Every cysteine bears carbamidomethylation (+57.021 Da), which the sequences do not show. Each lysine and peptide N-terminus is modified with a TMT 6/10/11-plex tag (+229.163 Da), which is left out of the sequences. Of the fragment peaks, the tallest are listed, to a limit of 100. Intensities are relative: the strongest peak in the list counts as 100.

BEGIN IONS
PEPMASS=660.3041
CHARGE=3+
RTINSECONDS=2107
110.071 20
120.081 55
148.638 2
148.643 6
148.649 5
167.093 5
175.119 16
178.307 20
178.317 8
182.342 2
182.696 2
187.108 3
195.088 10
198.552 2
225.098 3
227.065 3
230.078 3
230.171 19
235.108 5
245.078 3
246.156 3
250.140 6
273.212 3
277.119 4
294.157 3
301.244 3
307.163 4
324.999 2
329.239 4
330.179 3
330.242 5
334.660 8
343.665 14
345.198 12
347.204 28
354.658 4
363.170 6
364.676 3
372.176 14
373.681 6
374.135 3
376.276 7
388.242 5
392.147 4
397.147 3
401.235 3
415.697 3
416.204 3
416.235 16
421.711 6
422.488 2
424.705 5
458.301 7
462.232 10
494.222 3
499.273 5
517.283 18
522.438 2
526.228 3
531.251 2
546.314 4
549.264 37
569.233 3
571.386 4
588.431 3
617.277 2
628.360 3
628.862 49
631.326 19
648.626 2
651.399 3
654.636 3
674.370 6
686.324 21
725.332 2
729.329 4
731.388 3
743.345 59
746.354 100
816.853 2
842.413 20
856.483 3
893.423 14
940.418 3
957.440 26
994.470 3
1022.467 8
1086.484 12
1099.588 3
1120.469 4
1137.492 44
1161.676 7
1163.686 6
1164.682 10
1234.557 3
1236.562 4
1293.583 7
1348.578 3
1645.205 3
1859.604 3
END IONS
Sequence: DATNDFEDVGHSDTAR - 0.99
Modified residues: only the fixed ones; Monoisotopic mass: 1977.8867 Da; Backbone bonds with an ion: 15 of 15; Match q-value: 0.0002; Neutral mass: 1977.890 Da
Labelled peaks: b_5+ = 746.354 | y_7+ = 743.345 | imm. F = 120.081 | b_8+ = 1137.492 | y_5+ = 549.264 | y_3+ = 347.204 | y_9+ = 957.440 | y_6+ = 686.324 | imm. H = 110.071 | y_8+ = 842.413 | b_4+ = 631.326 | cleaved tag = 230.171 | b_3+ = 517.283 | y_1+ = 175.119 | b_2+ = 416.235 | y_6++ = 343.665 | y_7++ = 372.176 | b_6+ = 893.423 | b_1+ = 345.198 | y_10+ = 1086.484 | int. GH = 195.088 | y_4+ = 462.232 | y_6-H2O++ = 334.660 | b_7+ = 1022.467 | b_10+ = 1293.583 | y_8++ = 421.711 | y_7-H2O++ = 363.170 | b_3-H2O+ = 499.273 | int. GH-CO = 167.093 | a_2+ = 388.242 | b_8-NH3+ = 1120.469 | b_5-NH3+ = 729.329 | int. FE = 277.119 | b_9+ = 1236.562 | int. DFE = 392.147 | int. ND = 230.078 | y_2+ = 246.156 | int. DFE-H2O = 374.135 | int. ED = 245.078 | y_3-NH3+ = 330.179 | y_9-NH3+ = 940.418 | int. HS = 225.098 | int. VGH = 294.157 | int. ED-H2O = 227.065 | a_7+ = 994.470 | y_12+ = 1348.578 | int. GHSD = 397.147 | y_7-H2O+ = 725.332 | b_13++ = 816.853 | y_5-H2O+ = 531.251 | y_11++ = 617.277

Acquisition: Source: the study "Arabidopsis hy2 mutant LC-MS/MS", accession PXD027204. Organism(s): Arabidopsis thaliana. The protease here was trypsin. Acquisition details: instrument Orbitrap Fusion Lumos, fragmentation HCD.